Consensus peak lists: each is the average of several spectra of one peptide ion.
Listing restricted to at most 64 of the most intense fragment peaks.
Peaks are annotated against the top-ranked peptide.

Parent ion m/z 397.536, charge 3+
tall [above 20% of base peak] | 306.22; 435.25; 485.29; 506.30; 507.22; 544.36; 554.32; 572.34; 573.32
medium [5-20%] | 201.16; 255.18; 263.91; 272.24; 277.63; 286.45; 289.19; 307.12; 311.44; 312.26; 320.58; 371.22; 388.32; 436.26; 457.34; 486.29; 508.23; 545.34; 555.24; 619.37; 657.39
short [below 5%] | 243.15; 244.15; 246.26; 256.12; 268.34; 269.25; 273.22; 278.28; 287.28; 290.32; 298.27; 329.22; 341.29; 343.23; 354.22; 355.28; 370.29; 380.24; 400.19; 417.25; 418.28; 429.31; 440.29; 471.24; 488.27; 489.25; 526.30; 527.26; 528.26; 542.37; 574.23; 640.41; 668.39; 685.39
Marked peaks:
255.18 b2-NH3
272.24 b2
289.19 y2-NH3
306.22 y2
371.22 b3
417.25 y3-H2O
435.25 y3
436.26 y3 M+1
485.29 b4
486.29 b4 M+1
488.27 y4-H2O
506.30 y4
507.22 y4 M+1
554.32 b5-H2O
555.24 b5-H2O M+1
572.34 b5
573.32 b5 M+1
619.37 y5
685.39 b6
Possible peptides:
- DRVNSIAEMR	99%
Modified residues: none
Chemical formula: C47H83N17O17S
Calculated mass: 1189.5874 Da
Source protein: Periplasmic pH-dependent serine endoprotease DegQ (degQ, P39099)
Location: 420-429
Order not shown by the fragments: D1-R2, M9-R10

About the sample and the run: Species of origin: Escherichia coli. The technique used to fragment the peptides was HCD. Fragment masses are of low resolution, good to about 0.5 m/z.